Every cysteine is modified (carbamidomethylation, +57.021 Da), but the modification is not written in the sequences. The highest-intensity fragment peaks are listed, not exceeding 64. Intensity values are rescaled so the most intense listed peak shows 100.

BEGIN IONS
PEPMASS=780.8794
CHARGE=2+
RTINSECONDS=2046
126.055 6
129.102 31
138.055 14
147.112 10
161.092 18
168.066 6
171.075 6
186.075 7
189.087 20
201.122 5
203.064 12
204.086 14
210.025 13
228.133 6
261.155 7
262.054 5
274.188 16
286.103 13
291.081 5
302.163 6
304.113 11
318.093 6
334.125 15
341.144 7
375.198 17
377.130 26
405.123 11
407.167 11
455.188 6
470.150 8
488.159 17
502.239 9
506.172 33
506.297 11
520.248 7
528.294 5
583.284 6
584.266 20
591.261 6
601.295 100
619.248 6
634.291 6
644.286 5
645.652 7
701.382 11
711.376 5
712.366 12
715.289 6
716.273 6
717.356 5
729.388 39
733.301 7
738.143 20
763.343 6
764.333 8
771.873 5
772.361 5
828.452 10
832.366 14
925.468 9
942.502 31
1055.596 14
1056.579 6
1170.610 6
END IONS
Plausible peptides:
  TSDSDINVKPENNK (very strong)
Mods: none
Error: +1.0 ppm
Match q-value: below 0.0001
From protein: Adhesion G-protein coupled receptor G7 (Adgrg7, Q8BM96)
Location: 495-508
Species: Mus musculus
Measured neutral mass: 1559.744 Da
Order not fixed by the main ion series: T1-S2, P10-E11
Assigned peaks: 129.102 -> y1-H2O; 147.112 -> y1; 161.092 -> a2; 171.075 -> b2-H2O; 189.087 -> b2; 203.064 -> internal SD; 228.133 -> internal IN; 261.155 -> y2; 286.103 -> b3-H2O; 304.113 -> b3; 318.093 -> internal DSD; 341.144 -> internal PEN; 375.198 -> y3; 405.123 -> internal SDSD; 455.188 -> internal PENN; 488.159 -> b5-H2O; 506.172 -> b5; 520.248 -> b10-H2O++; 528.294 -> y9++; 583.284 -> y5-H2O; 584.266 -> y5-NH3; 591.261 -> a6; 601.295 -> y5; 619.248 -> b6; 711.376 -> y6-H2O; 712.366 -> y6-NH3; 715.289 -> b7-H2O; 716.273 -> b7-NH3; 729.388 -> y6; 733.301 -> b7; 771.873 -> prec-H2O++; 772.361 -> prec-NH3++; 828.452 -> y7; 832.366 -> b8; 925.468 -> y8-NH3; 942.502 -> y8; 1170.610 -> y10

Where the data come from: Source organism: Mus musculus. The sample: genotype: wild type; material: intestine; extract: integral membrane fraction (carbonate-extracted); time: adult. Peptides were generated by digestion with trypsin.